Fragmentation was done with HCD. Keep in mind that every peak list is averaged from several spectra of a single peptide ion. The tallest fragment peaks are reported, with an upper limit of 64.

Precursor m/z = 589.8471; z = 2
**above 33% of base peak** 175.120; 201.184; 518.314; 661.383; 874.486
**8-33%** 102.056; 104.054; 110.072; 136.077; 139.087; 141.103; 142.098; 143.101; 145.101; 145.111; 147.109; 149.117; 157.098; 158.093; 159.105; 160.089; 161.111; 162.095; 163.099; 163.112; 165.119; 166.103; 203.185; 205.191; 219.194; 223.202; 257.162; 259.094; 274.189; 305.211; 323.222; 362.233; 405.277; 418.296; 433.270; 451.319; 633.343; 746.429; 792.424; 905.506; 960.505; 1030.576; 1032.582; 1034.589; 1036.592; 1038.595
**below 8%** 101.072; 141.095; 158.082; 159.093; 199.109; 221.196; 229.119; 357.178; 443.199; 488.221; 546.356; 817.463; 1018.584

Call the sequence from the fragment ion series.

Precursor neutral mass is 1177.680 Da (m/z 589.8471, charge state 2+).

y ladder, read from the C-terminal end, beginning with water plus a proton (19.018):
y1 175.120: +156.102 = R
y2 274.189: +99.069 = V
y4 518.314: +244.125 = a gap consistent with F + P, or L/I + M
y5 633.343: +115.029 = D
y6 746.429: +113.086 = L/I
y7 817.463: +71.034 = A
Difference between MH+ and the last y ion: 361.22 = G with the terminal +304.21

b ions in order from the N-terminus, measured from a proton (1.007):
b1 362.233: +361.226 = G with the terminal +304.21
b2 433.270: +71.037 = A
b3 546.356: +113.086 = L/I
b4 661.383: +115.027 = D
b5 792.424: +131.041 = M
b6 905.506: +113.082 = L/I
Last b ion to whole peptide (MH+, less water): 255.17 = a gap consistent with R + V

For the matched peptide, (+304.21)-GAIDMIVR, the calculated mass is 1177.680 Da. These steps cannot tell L from I.

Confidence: 0.99
Matched peaks: 175.120 = y1; 274.189 = y2; 518.314 = y4; 633.343 = y5; 746.429 = y6; 817.463 = y7; 362.233 = b1; 433.270 = b2; 546.356 = b3; 661.383 = b4; 792.424 = b5; 905.506 = b6; 158.093 = y1-17; 257.162 = y2-17; 405.277 = a2; 104.054 = imm M; 305.211 = intact tag